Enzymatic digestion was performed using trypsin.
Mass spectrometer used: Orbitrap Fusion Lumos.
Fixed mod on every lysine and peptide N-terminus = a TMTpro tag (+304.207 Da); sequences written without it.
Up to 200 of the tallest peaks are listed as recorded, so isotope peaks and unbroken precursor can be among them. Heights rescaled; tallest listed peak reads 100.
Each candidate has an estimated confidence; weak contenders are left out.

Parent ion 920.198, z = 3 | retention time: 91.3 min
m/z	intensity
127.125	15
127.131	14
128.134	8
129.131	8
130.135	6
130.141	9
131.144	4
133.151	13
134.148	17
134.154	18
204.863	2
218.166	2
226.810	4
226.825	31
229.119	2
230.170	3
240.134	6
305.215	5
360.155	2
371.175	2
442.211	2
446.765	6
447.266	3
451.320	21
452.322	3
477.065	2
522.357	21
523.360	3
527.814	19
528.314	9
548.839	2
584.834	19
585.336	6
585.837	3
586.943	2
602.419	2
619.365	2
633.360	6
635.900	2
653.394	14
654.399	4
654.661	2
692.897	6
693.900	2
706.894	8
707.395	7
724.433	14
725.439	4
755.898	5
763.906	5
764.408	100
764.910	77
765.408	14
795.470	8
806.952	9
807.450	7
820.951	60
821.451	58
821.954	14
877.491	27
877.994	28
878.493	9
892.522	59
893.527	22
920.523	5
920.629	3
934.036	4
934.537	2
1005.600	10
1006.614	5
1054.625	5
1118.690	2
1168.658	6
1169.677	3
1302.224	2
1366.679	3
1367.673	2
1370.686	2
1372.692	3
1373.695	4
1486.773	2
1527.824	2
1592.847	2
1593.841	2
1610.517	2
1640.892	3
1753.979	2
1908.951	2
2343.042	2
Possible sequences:
  MKADNPFDLLLPAAMAK: almost certain
Bonds covered: 13 of 16
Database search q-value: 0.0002
Order not shown by the fragments: M1-D4
Ion assignments: [(127.13, "reporter"), (127.13, "reporter"), (128.13, "reporter"), (129.13, "reporter"), (130.14, "reporter"), (130.14, "reporter"), (131.14, "reporter"), (133.15, "reporter"), (134.15, "reporter"), (134.15, "reporter"), (229.12, "internal-DL"), (240.13, "internal-PAA"), (305.22, "whole tag"), (360.16, "internal-PFD"), (371.18, "internal-PAAM"), (442.21, "internal-PAAMA"), (446.77, "y6^2"), (447.27, "y6^2 isotope"), (451.32, "y1"), (452.32, "y1 isotope"), (522.36, "y2"), (523.36, "y2 isotope"), (527.81, "b4^2"), (528.31, "b4^2 isotope"), (584.83, "b5^2"), (585.34, "b5^2 isotope"), (585.84, "b5^2 2nd isotope"), (633.36, "b6^2"), (653.39, "y3"), (654.40, "y3 isotope"), (706.89, "b7^2"), (707.40, "b7^2 isotope"), (724.43, "y4"), (725.44, "y4 isotope"), (755.90, "b8-NH3^2"), (764.41, "b8^2"), (764.91, "b8^2 isotope"), (765.41, "b8^2 2nd isotope"), (795.47, "y5"), (820.95, "b9^2"), (821.45, "b9^2 isotope"), (821.95, "b9^2 2nd isotope"), (877.49, "b10^2"), (877.99, "b10^2 isotope"), (878.49, "b10^2 2nd isotope"), (892.52, "y6"), (893.53, "y6 isotope"), (934.04, "b11^2"), (934.54, "b11^2 isotope"), (1005.60, "y7"), (1054.63, "b4"), (1118.69, "y8"), (1168.66, "b5"), (1640.89, "b9"), (1753.98, "b10")]